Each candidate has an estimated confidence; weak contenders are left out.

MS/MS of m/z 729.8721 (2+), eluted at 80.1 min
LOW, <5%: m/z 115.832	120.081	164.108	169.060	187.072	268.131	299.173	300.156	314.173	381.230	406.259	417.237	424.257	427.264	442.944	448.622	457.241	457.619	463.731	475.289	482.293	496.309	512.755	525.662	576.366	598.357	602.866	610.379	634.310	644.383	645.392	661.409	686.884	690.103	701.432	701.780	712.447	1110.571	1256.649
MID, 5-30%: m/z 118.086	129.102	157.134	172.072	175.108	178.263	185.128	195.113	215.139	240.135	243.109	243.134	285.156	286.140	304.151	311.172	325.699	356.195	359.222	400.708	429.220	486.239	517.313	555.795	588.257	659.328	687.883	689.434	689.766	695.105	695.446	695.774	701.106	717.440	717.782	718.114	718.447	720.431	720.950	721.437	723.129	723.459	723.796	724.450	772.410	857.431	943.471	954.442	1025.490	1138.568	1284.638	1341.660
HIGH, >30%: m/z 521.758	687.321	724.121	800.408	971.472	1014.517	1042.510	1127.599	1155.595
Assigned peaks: 118.086 [y1], 157.134 [internal AL-CO], 169.060 [internal EG-H2O], 172.072 [internal NG], 175.108 [y2], 185.128 [internal AL], 187.072 [internal EG], 215.139 [internal LE-CO], 243.109 [internal GNA], 243.134 [internal LE], 285.156 [internal LGN], 286.140 [y3-H2O], 299.173 [internal NAL], 300.156 [internal LEG], 304.151 [y3], 314.173 [internal ALE], 356.195 [internal LGNA], 400.708 [b7²⁺], 417.237 [y4], 429.220 [b8²⁺], 486.239 [b9²⁺], 512.755 [b10-H2O²⁺], 521.758 [b10²⁺], 588.257 [b5], 634.310 [b12-NH3²⁺], 659.328 [a6], 687.321 [b6], 772.410 [a7], 800.408 [b7], 857.431 [b8], 954.442 [b9-NH3], 971.472 [b9], 1014.517 [a10], 1025.490 [b10-NH3], 1042.510 [b10], 1127.599 [a11], 1138.568 [b11-NH3], 1155.595 [b11], 1256.649 [a12], 1284.638 [b12], 1341.660 [b13]
Match: RMENGVLGNALEGV [near certain]
Mods: none; Error: -0.0 ppm; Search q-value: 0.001; Protein: Nuclear autoantigenic sperm protein (NASP, P49321); Location: 100-113; Organism: Homo sapiens; Residues whose order the peaks leave open: R1-G5

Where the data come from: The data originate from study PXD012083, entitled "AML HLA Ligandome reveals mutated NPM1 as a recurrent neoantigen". Taxon: Homo sapiens. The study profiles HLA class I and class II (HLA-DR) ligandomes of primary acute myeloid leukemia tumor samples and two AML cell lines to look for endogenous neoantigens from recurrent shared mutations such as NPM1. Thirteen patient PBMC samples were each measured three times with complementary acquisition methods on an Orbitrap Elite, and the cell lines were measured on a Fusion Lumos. Digestion protocol: none (no protease). The fragments were produced by HCD.